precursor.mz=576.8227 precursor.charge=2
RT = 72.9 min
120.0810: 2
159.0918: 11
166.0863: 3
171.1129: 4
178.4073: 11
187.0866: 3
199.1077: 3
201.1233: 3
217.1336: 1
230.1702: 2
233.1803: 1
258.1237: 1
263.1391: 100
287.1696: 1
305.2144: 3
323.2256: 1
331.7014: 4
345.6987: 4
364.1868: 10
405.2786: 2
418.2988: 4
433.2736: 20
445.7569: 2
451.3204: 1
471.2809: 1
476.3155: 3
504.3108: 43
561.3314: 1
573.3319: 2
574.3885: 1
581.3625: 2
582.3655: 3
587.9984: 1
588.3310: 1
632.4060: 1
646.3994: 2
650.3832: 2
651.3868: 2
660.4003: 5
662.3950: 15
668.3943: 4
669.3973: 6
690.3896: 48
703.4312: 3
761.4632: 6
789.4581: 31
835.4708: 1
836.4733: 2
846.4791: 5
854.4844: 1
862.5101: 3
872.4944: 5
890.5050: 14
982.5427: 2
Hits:
  [TMTpro]-QAWVTPF, 99%
Modifications: a TMTpro tag on the N-terminus; Share of listed intensity explained: 79%; Bond coverage: 6 of 6; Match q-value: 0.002; Taxon: Homo sapiens; Measured neutral mass: 1151.631 Da; Cleavage: one end was not made by the enzyme
Peak labels:
m/z 120.0810: imm F
m/z 159.0918: imm W
m/z 166.0863: y1
m/z 171.1129: internal TP-28
m/z 199.1077: internal TP
m/z 201.1233: internal VT
m/z 258.1237: internal AW
m/z 263.1391: y2
m/z 305.2144: whole tag
m/z 364.1868: y3
m/z 405.2786: a1
m/z 433.2736: b1
m/z 476.3155: a2
m/z 504.3108: b2
m/z 662.3950: a3
m/z 690.3896: b3
m/z 761.4632: a4
m/z 789.4581: b4
m/z 862.5101: a5
m/z 872.4944: b5-18
m/z 890.5050: b5

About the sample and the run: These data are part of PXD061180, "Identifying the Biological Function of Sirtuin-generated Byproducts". The origin of the sample is Homo sapiens. The sample: strain: HCT116; material: cell lysate; extract: soluble fraction after 48-58 °C heat gradient; multiplexed treatments: water control, O-acetyl-ADP-ribose, ADP-ribose, nicotinamide, NAD, AMP (1 mM each). Cleavage enzyme: trypsin. Tandem mass spectra were obtained on Orbitrap Fusion Lumos by means of HCD fragmentation.